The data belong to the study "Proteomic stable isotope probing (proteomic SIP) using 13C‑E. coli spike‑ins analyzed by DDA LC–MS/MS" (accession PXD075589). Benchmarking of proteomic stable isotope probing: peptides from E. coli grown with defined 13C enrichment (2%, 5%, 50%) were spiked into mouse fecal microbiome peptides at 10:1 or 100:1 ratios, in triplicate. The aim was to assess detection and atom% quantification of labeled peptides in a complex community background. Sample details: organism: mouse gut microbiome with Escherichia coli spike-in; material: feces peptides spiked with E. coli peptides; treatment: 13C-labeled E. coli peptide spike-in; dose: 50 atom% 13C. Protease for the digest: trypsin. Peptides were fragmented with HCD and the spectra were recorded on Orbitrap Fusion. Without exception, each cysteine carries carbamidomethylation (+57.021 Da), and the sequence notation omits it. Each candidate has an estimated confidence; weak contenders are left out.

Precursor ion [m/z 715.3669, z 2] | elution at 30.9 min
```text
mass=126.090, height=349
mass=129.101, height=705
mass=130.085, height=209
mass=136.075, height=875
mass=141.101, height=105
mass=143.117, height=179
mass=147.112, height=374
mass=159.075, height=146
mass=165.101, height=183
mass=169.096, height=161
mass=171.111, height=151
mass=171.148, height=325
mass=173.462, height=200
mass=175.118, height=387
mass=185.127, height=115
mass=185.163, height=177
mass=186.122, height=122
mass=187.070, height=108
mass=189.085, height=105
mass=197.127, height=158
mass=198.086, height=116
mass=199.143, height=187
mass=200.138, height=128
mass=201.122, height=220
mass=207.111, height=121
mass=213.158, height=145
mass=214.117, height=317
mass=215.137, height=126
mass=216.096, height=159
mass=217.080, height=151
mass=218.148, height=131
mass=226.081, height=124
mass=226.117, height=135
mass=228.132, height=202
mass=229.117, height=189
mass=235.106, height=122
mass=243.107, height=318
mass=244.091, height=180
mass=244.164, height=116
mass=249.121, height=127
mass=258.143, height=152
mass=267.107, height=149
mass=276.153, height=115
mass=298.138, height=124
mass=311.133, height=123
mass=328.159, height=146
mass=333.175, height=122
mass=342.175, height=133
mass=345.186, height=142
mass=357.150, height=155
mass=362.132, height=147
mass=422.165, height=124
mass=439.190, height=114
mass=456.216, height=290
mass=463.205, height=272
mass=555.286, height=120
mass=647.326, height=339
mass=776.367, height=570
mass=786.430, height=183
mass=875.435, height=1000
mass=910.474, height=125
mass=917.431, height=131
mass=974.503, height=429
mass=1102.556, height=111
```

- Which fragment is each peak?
  175.118 → y(1) +R
463.205 → y(3) +CQ
647.326 → y(5) +AI
776.367 → y(6) +E
875.435 → y(7) +V
974.503 → y(8) +V
1102.556 → y(9) +Q
214.117 → b(2) +VN
328.159 → b(3) +N
456.216 → b(4) +Q
555.286 → b(5) +V
311.133 → b(3)-NH3
439.190 → b(4)-NH3
186.122 → a(2)
342.175 → int. NQV
357.150 → int. NNQ

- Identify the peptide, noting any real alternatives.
  VNNQVVEAICQR - 0.99

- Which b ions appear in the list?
  b2, b3, b4 and b5.